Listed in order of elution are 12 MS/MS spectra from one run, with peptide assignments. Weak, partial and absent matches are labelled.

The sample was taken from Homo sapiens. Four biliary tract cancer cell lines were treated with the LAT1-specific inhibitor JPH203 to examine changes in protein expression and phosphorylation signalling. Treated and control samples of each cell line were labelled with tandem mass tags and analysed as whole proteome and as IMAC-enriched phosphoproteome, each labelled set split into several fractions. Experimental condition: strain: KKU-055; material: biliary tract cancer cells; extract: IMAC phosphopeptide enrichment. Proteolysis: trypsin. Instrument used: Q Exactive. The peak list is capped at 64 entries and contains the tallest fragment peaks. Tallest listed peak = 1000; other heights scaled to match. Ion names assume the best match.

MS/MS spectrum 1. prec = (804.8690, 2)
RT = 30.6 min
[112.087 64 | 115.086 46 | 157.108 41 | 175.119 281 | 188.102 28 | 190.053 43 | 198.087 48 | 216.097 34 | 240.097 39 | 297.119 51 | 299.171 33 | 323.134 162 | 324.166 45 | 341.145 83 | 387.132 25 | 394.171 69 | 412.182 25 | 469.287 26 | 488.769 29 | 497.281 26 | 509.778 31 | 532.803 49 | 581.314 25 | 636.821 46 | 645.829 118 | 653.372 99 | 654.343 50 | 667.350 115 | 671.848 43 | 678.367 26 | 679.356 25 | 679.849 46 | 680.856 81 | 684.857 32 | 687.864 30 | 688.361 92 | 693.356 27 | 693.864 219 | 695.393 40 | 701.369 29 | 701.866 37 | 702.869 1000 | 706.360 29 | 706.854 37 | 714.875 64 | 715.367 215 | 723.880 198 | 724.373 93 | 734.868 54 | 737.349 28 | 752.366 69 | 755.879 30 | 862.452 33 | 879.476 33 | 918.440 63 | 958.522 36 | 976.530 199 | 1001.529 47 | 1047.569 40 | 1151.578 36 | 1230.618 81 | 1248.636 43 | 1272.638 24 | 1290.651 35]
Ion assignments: 112.087 is imm. R-NH3, 157.108 is y1-H2O+, 175.119 is y1+, 190.053 is b1+, 240.097 is b2-CH4SO+, 341.145 is b3-CH4SO+, 387.132 is b3-H2O+, 412.182 is b4-CH4SO+, 695.393 is y6-H3PO4+, 752.366 is b7-CH4SO+, 755.879 is parent-H3PO4++
Putative peptide: (ac)-M(ox)NTAPSRPS(ph)PTRR
How sure: 60%
Runners-up: (ac)-M(ox)NTAPSRPSPT(ph)RR (20%); something unlisted (20%)
Protein's organism: Homo sapiens

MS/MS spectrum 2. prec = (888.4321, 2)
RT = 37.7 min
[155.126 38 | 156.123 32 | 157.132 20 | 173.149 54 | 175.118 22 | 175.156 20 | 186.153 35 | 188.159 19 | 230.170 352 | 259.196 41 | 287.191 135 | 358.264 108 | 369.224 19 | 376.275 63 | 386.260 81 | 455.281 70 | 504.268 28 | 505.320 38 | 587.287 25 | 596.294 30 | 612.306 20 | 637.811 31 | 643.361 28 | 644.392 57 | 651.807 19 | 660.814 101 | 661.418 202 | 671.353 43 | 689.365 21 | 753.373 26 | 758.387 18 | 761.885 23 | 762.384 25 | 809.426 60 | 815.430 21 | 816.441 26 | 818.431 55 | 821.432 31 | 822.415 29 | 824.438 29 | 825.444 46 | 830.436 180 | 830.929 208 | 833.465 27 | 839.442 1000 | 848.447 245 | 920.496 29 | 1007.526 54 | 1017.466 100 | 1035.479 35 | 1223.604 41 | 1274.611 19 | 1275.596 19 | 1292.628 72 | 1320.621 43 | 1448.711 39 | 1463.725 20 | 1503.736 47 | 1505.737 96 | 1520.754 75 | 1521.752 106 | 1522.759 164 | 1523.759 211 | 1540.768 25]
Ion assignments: 230.170 is tag ion, 259.196 is a1+, 287.191 is b1+, 358.264 is a2+, 376.275 is y1+, 386.260 is b2+, 455.281 is b3-H3PO4+, 504.268 is y7++, 505.320 is y2+, 587.287 is b10-H3PO4++, 612.306 is y9++, 644.392 is y3-NH3+, 651.807 is b11-H3PO4++, 661.418 is y3+, 671.353 is b5-H3PO4+, 758.387 is b6-H3PO4+, 816.441 is y5-NH3+, 833.465 is y5+, 839.442 is parent-H3PO4++, 920.496 is y6+, 1007.526 is y7+, 1017.466 is b9-H3PO4+, 1223.604 is y9+, 1292.628 is y10-H3PO4+
Putative peptide: (tmt)-GVS(ph)SESSGDREK(tmt)
How sure: 99%
Share of listed intensity explained: 53%
Cleavages seen: 9 of 11
Protein's organism: Homo sapiens

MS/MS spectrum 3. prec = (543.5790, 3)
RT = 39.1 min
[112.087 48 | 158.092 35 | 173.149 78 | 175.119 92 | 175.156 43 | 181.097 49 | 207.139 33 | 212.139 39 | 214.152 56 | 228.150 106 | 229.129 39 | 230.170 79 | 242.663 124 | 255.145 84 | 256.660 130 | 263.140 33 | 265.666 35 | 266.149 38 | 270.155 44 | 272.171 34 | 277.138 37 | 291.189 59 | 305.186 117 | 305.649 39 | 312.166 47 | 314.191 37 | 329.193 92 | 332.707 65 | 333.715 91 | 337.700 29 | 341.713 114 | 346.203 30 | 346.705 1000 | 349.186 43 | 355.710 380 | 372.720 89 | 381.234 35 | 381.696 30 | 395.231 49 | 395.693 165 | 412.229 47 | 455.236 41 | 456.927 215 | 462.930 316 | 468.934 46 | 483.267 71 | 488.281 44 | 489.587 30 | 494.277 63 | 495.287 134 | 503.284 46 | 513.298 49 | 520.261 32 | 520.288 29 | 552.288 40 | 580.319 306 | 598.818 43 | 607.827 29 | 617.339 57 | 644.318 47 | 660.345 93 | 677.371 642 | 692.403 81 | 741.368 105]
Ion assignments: 112.087 is imm. R-NH3, 158.092 is y1-NH3+, 175.119 is y1+, 228.150 is b2-H3PO4++, 230.170 is tag ion, 255.145 is y2-NH3+, 256.660 is b3-H3PO4++, 272.171 is y2+, 277.138 is b2++, 305.186 is b4-H3PO4++, 305.649 is b3++, 312.166 is y3-NH3+, 329.193 is y3+, 395.693 is b5-H3PO4++, 412.229 is y4-CH4SO+, 483.267 is y5-CH4SO+, 580.319 is y6-CH4SO+, 644.318 is y6+, 677.371 is y7-CH4SO+, 741.368 is y7+
Putative peptide: (tmt)-S(ph)RGPT(ph)PPAM(ox)GPR
How sure: 99%
Share of listed intensity explained: 36%
Cleavages seen: 7 of 11
Protein's organism: Homo sapiens

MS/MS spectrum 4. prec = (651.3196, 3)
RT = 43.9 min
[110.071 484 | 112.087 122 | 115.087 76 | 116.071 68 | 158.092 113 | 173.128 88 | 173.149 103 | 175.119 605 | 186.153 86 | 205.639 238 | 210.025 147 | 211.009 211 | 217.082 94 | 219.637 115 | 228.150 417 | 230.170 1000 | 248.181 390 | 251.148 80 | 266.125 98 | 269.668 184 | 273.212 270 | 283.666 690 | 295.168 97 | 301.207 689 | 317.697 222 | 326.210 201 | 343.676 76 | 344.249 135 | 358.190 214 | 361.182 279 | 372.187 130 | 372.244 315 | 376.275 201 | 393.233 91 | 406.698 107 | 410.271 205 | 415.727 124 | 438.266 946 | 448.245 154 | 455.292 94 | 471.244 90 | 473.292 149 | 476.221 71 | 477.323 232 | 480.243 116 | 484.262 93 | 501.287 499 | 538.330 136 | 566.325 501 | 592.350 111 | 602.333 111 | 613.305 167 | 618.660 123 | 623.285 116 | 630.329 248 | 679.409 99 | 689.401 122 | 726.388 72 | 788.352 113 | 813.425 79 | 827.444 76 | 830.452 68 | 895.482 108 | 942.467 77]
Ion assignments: 110.071 is imm. H, 112.087 is imm. R-NH3, 158.092 is y1-NH3+, 175.119 is y1+, 217.082 is int. TD, 219.637 is b2++, 230.170 is tag ion, 251.148 is y4-H3PO4++, 266.125 is int. HQ, 273.212 is a1+, 283.666 is b3++, 301.207 is b1+, 410.271 is a2+, 415.727 is y7-H3PO4++, 438.266 is b2+, 448.245 is b6++, 501.287 is y4-H3PO4+, 538.330 is a3+, 566.325 is b3+, 618.660 is parent-H3PO4+++, 630.329 is y5-H3PO4+, 679.409 is b4+, 830.452 is y7-H3PO4+, 895.482 is b6+
Putative peptide: (tmt)-AHQITDESLEST(ph)RR
How sure: 60%
Runners-up: (tmt)-AHQITDESLES(ph)TRR (35%)
Protein's organism: Homo sapiens

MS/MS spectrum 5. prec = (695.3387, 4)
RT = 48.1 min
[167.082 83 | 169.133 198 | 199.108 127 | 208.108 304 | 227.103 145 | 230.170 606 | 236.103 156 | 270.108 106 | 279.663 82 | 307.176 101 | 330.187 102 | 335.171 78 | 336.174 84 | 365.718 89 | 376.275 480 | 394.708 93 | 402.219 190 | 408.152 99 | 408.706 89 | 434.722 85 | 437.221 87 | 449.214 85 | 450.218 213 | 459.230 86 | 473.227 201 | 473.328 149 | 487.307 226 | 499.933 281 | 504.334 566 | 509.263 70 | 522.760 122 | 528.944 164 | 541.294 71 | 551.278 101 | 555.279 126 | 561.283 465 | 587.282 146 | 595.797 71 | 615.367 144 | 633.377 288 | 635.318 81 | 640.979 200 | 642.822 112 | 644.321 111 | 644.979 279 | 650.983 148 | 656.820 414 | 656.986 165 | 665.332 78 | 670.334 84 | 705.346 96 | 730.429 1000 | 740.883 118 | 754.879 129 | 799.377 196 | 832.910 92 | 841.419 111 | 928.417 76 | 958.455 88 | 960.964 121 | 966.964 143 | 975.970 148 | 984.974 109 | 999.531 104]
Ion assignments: 199.108 is int. PE-CO, 227.103 is int. PE, 230.170 is tag ion, 270.108 is int. PGD, 279.663 is b3++, 365.718 is y4++, 376.275 is y1+, 402.219 is b2+, 408.706 is b5++, 473.227 is b6++, 487.307 is y2-NH3+, 504.334 is y2+, 509.263 is b11+++, 522.760 is b7++, 541.294 is b3-NH3+, 587.282 is b8++, 615.367 is y3-H2O+, 633.377 is y3+, 656.820 is b9-NH3++, 665.332 is b9++, 670.334 is b4-NH3+, 705.346 is b10-NH3++, 730.429 is y4+, 754.879 is b11-NH3++, 799.377 is b5-NH3+, 841.419 is b13-H3PO4++, 928.417 is b6-NH3+, 975.970 is b16-H3PO4++, 999.531 is y7+
Putative peptide: (tmt)-GDREEEVERPVSS(ph)PGDPEQK(tmt)
How sure: 75%
Runners-up: (tmt)-GDREEEVERPVS(ph)SPGDPEQK(tmt) (20%)
Protein's organism: Homo sapiens

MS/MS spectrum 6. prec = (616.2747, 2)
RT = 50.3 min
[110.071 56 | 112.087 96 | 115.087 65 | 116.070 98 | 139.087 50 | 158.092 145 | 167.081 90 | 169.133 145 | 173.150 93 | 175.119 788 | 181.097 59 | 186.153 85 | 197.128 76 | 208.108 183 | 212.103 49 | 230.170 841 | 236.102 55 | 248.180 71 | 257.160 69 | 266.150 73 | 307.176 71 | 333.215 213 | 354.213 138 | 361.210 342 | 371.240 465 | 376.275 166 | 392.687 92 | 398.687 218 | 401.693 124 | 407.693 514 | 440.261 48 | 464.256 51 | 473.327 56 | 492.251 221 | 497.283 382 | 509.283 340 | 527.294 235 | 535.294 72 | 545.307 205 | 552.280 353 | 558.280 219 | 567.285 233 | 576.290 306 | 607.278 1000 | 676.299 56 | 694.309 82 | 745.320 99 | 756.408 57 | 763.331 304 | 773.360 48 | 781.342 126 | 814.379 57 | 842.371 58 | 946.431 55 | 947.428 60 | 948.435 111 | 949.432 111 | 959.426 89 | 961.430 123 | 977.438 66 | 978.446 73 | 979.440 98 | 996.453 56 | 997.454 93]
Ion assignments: 112.087 is imm. R-NH3, 158.092 is y1-NH3+, 169.133 is int. PV-CO, 175.119 is y1+, 197.128 is int. PV, 230.170 is tag ion, 257.160 is y2-NH3+, 333.215 is a1+, 354.213 is y3-NH3+, 361.210 is b1+, 371.240 is y3+, 440.261 is y4-H3PO4+, 464.256 is a2+, 492.251 is b2+, 527.294 is y5-H3PO4+, 567.285 is parent-H3PO4++, 607.278 is b3+, 676.299 is b4-H2O+, 694.309 is b4+, 763.331 is b5-H3PO4+, 773.360 is y7-H3PO4+
Putative peptide: (tmt)-MMDSS(ph)PVR
How sure: 99%
Share of listed intensity explained: 51%
Cleavages seen: 6 of 7
Protein's organism: Homo sapiens

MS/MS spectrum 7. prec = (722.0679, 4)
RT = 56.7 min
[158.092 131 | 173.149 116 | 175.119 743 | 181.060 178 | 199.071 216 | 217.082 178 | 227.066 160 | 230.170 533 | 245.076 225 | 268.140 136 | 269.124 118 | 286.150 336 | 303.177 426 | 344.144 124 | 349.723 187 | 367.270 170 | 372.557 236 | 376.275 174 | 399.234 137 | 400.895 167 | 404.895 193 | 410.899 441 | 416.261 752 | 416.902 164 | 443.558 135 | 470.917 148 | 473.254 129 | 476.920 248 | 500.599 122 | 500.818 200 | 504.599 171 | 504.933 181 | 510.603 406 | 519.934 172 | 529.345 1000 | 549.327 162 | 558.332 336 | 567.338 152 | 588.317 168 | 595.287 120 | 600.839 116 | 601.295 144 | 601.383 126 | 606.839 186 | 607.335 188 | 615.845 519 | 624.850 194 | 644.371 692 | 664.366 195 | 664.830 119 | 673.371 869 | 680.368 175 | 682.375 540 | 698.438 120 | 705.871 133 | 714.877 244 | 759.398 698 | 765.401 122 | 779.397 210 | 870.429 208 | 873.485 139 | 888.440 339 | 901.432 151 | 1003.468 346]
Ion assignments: 158.092 is y1-NH3+, 175.119 is y1+, 217.082 is int. DE-CO, 227.066 is int. DE-H2O, 230.170 is tag ion, 245.076 is int. DE, 286.150 is y2-NH3+, 303.177 is y2+, 344.144 is int. DDL, 399.234 is y3-NH3+, 416.261 is y3+, 443.558 is b7+++, 500.818 is b5-H3PO4++, 529.345 is y4+, 558.332 is b6-H3PO4++, 615.845 is b7-H3PO4++, 644.371 is y5+, 664.830 is b7++, 680.368 is b8-H3PO4++, 759.398 is y6+, 870.429 is y7-H2O+, 888.440 is y7+, 1003.468 is y8+
Putative peptide: (tmt)-RK(tmt)TSS(ph)DDES(ph)EEDEDDLLQR
How sure: 55%
Runners-up: (tmt)-RK(tmt)TS(ph)SDDES(ph)EEDEDDLLQR (30%); (tmt)-RK(tmt)T(ph)SSDDES(ph)EEDEDDLLQR (15%)
Protein's organism: Homo sapiens

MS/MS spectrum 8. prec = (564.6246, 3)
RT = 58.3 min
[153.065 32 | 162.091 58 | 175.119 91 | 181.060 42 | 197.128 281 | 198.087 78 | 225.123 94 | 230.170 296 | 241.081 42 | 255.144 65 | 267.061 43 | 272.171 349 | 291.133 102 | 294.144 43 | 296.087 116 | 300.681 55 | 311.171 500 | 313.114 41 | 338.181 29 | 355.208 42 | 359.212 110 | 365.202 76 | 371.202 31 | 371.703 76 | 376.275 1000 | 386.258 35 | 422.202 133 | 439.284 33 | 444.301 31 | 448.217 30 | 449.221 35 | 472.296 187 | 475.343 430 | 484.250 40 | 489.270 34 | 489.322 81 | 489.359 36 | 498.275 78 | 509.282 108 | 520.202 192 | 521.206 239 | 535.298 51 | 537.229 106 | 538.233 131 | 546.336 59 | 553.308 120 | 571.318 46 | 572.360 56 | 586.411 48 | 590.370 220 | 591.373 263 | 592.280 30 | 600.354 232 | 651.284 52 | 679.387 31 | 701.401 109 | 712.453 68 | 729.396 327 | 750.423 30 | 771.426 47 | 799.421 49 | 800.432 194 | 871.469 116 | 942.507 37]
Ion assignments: 175.119 is y1+, 230.170 is tag ion, 255.144 is y2-NH3+, 272.171 is y2+, 355.208 is y3-H3PO4+, 359.212 is b1+, 444.301 is a2+, 472.296 is b2+, 553.308 is y5-H3PO4+, 572.360 is a3+, 600.354 is b3+, 651.284 is y5+, 701.401 is a4+, 729.396 is b4+, 800.432 is b5+, 871.469 is b6+, 942.507 is b7+
Putative peptide: (tmt)-ELQEAAAVPTT(ph)PR
How sure: 90%
Runners-up: (tmt)-ELQEAAAVPT(ph)TPR (5%)
Share of listed intensity explained: 31%
Cleavages seen: 10 of 12
Protein's organism: Homo sapiens

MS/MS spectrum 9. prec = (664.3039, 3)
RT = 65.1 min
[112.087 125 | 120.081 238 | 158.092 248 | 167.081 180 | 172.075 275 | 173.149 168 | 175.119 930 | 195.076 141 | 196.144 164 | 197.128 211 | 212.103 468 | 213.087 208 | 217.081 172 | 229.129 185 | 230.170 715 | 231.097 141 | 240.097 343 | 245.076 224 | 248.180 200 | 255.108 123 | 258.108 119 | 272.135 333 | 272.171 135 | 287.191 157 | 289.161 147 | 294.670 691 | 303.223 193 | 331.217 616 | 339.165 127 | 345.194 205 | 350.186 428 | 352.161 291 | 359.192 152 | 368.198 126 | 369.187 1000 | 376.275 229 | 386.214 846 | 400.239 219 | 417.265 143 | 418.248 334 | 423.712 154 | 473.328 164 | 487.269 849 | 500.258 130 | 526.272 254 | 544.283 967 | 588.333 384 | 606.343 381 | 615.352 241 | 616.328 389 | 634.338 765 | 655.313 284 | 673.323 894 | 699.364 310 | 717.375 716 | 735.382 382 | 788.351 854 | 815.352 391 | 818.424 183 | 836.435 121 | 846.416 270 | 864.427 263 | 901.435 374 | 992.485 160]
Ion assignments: 112.087 is imm. R-NH3, 120.081 is imm. F, 158.092 is y1-NH3+, 175.119 is y1+, 212.103 is int. PN, 213.087 is int. TE-H2O, 217.081 is int. DE-CO, 230.170 is tag ion, 231.097 is int. TE, 240.097 is int. EQ-H2O, 245.076 is int. DE, 258.108 is int. EQ, 272.135 is y2-NH3+, 289.161 is y2+, 303.223 is a1+, 331.217 is b1+, 369.187 is y3-NH3+, 386.214 is y3+, 400.239 is b2-H2O+, 418.248 is b2+, 526.272 is y5-H2O+, 544.283 is y5+, 634.338 is b4-H3PO4+, 655.313 is y6-H2O+, 673.323 is y6+, 735.382 is b5-H3PO4+, 788.351 is y7+, 815.352 is b5-H2O+, 864.427 is b6-H3PO4+, 901.435 is y8+, 992.485 is b7-H3PO4+
Putative peptide: (tmt)-TSS(ph)FTEQLDEGTPNR
How sure: 95%
Share of listed intensity explained: 61%
Cleavages seen: 9 of 14
Protein's organism: Homo sapiens

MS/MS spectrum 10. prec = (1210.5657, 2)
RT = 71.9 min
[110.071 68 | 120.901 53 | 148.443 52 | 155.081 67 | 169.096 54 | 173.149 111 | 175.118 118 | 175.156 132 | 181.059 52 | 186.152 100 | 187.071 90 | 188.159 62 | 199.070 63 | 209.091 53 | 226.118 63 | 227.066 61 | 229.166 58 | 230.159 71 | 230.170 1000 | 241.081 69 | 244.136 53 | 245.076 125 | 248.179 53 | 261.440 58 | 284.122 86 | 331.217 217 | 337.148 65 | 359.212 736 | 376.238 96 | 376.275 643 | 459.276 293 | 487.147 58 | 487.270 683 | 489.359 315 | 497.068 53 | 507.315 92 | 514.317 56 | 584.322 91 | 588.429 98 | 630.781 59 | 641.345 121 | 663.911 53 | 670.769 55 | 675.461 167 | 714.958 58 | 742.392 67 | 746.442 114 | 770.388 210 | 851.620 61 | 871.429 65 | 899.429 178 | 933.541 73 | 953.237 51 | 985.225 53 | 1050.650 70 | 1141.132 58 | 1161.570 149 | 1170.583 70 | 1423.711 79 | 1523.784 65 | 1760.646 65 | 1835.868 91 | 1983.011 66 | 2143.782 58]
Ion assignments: 155.081 is int. PG, 187.071 is int. GE, 226.118 is int. QP, 230.170 is tag ion, 284.122 is int. PGE, 331.217 is a1+, 359.212 is b1+, 376.275 is y1+, 459.276 is a2+, 487.270 is b2+, 489.359 is y2+, 584.322 is b3+, 588.429 is y3+, 641.345 is b4+, 675.461 is y4+, 742.392 is a5+, 770.388 is b5+, 871.429 is a6+, 899.429 is b6+, 933.541 is y6+, 1161.570 is parent-H3PO4++, 1423.711 is y10-H3PO4+, 1835.868 is y14-H3PO4+
Putative peptide: (tmt)-EQPGEEYS(ph)EEEESVLK(tmt)
How sure: 99%
Share of listed intensity explained: 66%
Cleavages seen: 11 of 15
Protein's organism: Homo sapiens

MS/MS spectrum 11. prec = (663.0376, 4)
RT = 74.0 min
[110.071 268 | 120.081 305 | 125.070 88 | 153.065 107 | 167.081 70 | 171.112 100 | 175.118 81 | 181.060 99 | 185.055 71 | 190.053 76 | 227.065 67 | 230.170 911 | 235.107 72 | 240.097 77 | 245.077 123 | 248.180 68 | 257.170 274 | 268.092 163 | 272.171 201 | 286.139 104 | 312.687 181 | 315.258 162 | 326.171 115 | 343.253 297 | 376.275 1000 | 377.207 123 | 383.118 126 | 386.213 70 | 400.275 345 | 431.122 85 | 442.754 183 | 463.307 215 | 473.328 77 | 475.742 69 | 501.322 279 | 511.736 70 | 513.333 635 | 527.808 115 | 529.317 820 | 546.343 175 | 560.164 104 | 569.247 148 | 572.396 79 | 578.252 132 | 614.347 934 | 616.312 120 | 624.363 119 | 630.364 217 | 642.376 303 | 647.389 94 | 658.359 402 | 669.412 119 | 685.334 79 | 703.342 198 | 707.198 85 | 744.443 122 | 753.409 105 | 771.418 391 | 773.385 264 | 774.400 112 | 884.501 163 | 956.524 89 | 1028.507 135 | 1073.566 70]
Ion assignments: 110.071 is imm. H, 171.112 is int. GL, 227.065 is int. ED-H2O, 230.170 is tag ion, 245.077 is int. ED, 257.170 is y2++, 286.139 is int. DGL, 312.687 is y3-H2O++, 315.258 is a1+, 343.253 is b1+, 376.275 is y1+, 377.207 is y4-H2O++, 386.213 is y4++, 400.275 is b2+, 442.754 is y5++, 501.322 is a3+, 513.333 is y2+, 527.808 is y7++, 529.317 is b3+, 624.363 is y3-H2O+, 630.364 is a4+, 642.376 is y3+, 658.359 is b4+, 753.409 is y4-H2O+, 771.418 is y4+, 773.385 is b5+, 884.501 is y5+
Putative peptide: (tmt)-IGEEDS(ph)T(ph)DDEDGLLEEHK(tmt)
How sure: 99%
Share of listed intensity explained: 61%
Cleavages seen: 11 of 17
Protein's organism: Homo sapiens

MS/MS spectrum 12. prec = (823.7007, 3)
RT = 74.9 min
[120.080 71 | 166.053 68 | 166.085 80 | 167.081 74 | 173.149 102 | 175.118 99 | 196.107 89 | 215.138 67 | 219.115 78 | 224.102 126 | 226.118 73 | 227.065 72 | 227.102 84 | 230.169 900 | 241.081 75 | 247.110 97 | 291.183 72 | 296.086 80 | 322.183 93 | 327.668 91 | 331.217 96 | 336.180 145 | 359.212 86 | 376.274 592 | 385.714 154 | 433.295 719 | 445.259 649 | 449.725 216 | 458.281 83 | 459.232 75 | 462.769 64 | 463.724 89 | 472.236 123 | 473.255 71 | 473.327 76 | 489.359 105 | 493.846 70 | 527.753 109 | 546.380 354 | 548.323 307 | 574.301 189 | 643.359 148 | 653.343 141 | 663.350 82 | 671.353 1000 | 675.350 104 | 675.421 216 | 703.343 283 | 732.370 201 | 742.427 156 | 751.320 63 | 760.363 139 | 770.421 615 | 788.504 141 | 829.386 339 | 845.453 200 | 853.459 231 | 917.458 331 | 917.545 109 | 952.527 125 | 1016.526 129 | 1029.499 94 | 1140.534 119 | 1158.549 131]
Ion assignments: 219.115 is int. VM(ox)-CO, 227.102 is int. PE, 230.169 is tag ion, 247.110 is int. VM(ox), 331.217 is b1+, 376.274 is y1+, 433.295 is y2+, 445.259 is b2+, 548.323 is y3+, 643.359 is a4+, 653.343 is b4-H2O+, 663.350 is y4+, 671.353 is b4+, 732.370 is y5-H3PO4+, 742.427 is a5+, 770.421 is b5+, 845.453 is y6-H3PO4+, 853.459 is b6-CH4SO+, 917.458 is b6+, 952.527 is b7-CH4SO+, 1016.526 is b7+
Putative peptide: (tmt)-TNPEVM(ox)VVES(ph)DLS(ph)DDGK(tmt)
How sure: 99%
Share of listed intensity explained: 58%
Cleavages seen: 10 of 16
Protein's organism: Homo sapiens